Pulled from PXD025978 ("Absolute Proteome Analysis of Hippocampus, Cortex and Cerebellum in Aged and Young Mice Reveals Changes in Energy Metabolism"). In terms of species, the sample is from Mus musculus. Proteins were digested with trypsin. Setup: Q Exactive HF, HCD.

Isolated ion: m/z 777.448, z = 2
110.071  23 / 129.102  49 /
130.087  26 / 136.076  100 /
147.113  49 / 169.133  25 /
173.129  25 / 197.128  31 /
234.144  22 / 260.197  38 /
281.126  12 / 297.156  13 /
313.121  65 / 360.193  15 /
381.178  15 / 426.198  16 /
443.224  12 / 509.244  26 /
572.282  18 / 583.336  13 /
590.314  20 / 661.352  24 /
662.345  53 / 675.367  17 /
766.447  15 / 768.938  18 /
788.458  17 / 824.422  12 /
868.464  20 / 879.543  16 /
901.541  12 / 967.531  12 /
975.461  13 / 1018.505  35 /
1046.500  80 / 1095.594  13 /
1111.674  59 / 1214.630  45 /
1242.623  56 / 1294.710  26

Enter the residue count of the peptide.
Length: 14 residues.

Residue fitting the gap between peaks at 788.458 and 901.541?
The step is 113.083; leucine or isoleucine (L/I) has residue mass 113.084 and matches it.

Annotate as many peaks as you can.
{"147.113": "y1 +K", "260.197": "y2 +L", "675.367": "y6", "788.458": "y7 +L", "901.541": "y8 +L", "1111.674": "y10 +PL", "443.224": "b4", "766.447": "b7 +PLL", "879.543": "b8 +L", "583.336": "b11++ +TNA", "1294.710": "b12 +E", "129.102": "y1-H2O", "130.087": "y1-NH3", "297.156": "b3-H2O", "426.198": "b4-NH3", "768.938": "parent-NH3++"}

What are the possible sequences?
KGEQPLLLTNAELK
Est. probability: 0.99
Alternatives: none

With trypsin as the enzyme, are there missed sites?
The peptide has 1, after K1.

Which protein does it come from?
Solute carrier family 22 member 23 (Slc22a23, Q3UHH2), residues 649 to 662.

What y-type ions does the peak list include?
y1, y2, y6, y7, y8 and y10.